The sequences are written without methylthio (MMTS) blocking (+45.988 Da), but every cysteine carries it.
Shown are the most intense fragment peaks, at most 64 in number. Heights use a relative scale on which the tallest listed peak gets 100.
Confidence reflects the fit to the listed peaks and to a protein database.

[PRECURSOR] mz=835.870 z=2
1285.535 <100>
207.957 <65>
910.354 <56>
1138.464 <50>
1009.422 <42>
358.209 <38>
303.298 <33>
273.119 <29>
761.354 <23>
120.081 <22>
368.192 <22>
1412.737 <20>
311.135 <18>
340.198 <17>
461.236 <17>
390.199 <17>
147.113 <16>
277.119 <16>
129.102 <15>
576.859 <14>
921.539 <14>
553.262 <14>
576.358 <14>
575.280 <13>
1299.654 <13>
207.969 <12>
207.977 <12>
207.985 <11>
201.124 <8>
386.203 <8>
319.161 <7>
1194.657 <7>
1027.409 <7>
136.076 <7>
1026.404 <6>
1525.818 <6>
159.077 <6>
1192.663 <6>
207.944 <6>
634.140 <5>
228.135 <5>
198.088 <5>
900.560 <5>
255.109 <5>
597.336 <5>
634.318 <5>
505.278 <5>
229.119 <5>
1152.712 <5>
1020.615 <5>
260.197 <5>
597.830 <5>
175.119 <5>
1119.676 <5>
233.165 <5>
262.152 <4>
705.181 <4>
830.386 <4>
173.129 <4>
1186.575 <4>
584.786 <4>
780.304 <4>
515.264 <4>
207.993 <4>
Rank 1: GTGGIFEVCWNAAGDK - secure
Calculated monoisotopic mass: 1669.7229 Da
Matched intensity: 57%
Bond coverage: 12 of 15
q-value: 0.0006
Protein: F-box-like/WD repeat-containing protein TBL1XR1 (Tbl1xr1, Q8BHJ5)
Residues: 482-497
Organism: Mus musculus
Neutral mass: 1669.725 Da
Order not fixed by the main ion series: G1-T2, G14-D15
Identified fragments: 1285.535 y_11, 910.354 y_8, 1138.464 y_10, 1009.422 y_9, 358.209 a_5, 273.119 b_4, 761.354 y_7, 120.081 imm(F), 368.192 b_5-H2O, 461.236 y_5, 390.199 y_4, 147.113 y_1, 277.119 FE internal, 129.102 y_1-H2O, 575.280 y_6, 201.124 EV-CO internal, 386.203 b_5, 319.161 y_3, 159.077 b_2, 228.135 GGI internal, 198.088 b_3-H2O, 255.109 b_4-H2O, 229.119 EV internal, 515.264 b_6-H2O

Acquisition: This one is from Mus musculus. Experimental condition: strain: TSGFP trophoblast stem cell line; material: trophoblast stem cells; genotype: Tbl1x-3xFlag overexpression; treatment: PD0325901; dose: 3 µM; extract: anti-FLAG co-immunoprecipitation of nuclear extract, on-bead digest; method: Q Exactive HF. Proteins were cut into peptides with trypsin. Precursor fragmentation: HCD.